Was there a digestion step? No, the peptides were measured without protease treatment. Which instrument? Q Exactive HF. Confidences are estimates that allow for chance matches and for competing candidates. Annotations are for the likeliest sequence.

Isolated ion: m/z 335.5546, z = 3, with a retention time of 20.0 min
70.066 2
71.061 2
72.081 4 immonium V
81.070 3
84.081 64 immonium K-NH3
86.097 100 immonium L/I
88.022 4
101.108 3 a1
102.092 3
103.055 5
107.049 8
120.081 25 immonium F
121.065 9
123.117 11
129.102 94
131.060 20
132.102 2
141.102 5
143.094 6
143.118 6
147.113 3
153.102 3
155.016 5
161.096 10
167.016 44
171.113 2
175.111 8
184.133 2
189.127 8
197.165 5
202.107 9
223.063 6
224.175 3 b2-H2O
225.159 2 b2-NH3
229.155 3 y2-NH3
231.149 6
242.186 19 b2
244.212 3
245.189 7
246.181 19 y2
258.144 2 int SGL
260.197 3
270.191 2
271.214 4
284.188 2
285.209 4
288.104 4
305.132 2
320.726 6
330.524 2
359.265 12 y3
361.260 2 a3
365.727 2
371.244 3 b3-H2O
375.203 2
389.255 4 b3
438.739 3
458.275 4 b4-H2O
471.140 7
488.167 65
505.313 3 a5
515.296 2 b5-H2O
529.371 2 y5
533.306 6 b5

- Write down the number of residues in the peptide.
  9 amino acid residues.

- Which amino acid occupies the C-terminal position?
  Valine, i.e. V.

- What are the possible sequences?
  - KIFSGLLKV, near certain, 99%